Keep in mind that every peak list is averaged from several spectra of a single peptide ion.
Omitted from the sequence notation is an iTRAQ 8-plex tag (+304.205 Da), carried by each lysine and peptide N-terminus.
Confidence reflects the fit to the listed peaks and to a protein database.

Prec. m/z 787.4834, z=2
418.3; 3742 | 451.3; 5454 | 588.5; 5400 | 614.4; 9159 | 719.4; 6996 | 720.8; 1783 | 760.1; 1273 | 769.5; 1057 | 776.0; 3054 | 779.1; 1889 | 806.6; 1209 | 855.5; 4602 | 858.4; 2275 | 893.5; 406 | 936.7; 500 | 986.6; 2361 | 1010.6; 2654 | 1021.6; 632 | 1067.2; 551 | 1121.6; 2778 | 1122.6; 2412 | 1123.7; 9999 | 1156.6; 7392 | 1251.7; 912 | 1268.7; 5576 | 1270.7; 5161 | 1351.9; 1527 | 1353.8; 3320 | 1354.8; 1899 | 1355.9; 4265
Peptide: LGLMSGFIK (near certain)
Modified residues: only the fixed ones; Calculated monoisotopic mass: 1572.9523 Da; Share of listed intensity explained: 50%; Stretches of unproven order: G2-L3, G6-F7
Fragment matches:
* 418.3 = b1
* 451.3 = y1
* 588.5 = b3
* 719.4 = b4
* 806.6 = b5
* 855.5 = y5
* 986.6 = y6
* 1010.6 = b7
* 1123.7 = b8
* 1156.6 = y8

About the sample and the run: Organism of origin: Arabidopsis thaliana. Method used for fragmentation: CID. Fragment masses are of low resolution, good to about 0.5 m/z.